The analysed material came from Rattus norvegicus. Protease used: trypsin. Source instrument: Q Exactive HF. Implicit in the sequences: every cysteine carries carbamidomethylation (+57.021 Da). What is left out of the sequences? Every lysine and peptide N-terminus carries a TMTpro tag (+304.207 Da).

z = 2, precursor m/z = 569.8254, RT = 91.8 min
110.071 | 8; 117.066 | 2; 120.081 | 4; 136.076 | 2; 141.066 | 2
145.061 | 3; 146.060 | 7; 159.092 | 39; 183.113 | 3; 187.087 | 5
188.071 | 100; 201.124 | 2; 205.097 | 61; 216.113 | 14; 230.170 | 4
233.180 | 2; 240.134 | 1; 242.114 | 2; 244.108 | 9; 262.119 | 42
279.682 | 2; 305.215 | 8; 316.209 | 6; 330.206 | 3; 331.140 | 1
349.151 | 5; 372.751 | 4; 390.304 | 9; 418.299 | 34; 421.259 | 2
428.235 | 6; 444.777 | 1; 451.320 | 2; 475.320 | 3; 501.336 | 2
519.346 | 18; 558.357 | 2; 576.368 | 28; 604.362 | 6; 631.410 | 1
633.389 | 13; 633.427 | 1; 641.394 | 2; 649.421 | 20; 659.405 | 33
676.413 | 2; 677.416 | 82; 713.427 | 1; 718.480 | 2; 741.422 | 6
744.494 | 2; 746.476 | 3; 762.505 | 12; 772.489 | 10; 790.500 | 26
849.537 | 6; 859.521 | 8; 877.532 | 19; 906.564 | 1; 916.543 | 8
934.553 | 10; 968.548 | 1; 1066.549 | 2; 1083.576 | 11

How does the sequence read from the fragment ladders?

Since the precursor at m/z 569.8254 has charge 2+, its neutral mass is 1137.636 Da.

y ions, from the C-terminus, starting at water plus a proton (19.018):
y1 205.097: +186.079 = W
y2 262.119: +57.022 = G
y3 349.151: +87.032 = S
From: last y ion; to: whole peptide (MH+); difference: 789.49 = a gap, left open

b series, reading in from the N-terminus, initial value a proton (1.007):
b1 418.299: +417.292 = L/I with the terminal +304.21
b2 519.346: +101.047 = T
b3 576.368: +57.022 = G
b4 677.416: +101.048 = T
b5 790.500: +113.084 = L/I
b6 877.532: +87.032 = S
b7 934.553: +57.021 = G
Between the last b ion and the whole peptide (MH+ - H2O): 186.08 = W

We match the spectrum to LTGTLSGW, calculated mass 1137.635 Da. The ladders do not distinguish L from I.

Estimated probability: 0.99
Matched peaks:
* 117.066 = internal-SG-28
* 145.061 = internal-SG
* 159.092 = imm. W
* 183.113 = internal-LS-18
* 187.087 = y1-18
* 201.124 = internal-LS
* 205.097 = y1
* 244.108 = y2-18
* 262.119 = y2
* 305.215 = tag ion
* 331.140 = y3-18
* 349.151 = y3
* 390.304 = a1
* 418.299 = b1
* 501.336 = b2-18
* 519.346 = b2
* 558.357 = b3-18
* 576.368 = b3
* 649.421 = a4
* 659.405 = b4-18
* 677.416 = b4
* 762.505 = a5
* 772.489 = b5-18
* 790.500 = b5
* 849.537 = a6
* 859.521 = b6-18
* 877.532 = b6
* 906.564 = a7
* 916.543 = b7-18
* 934.553 = b7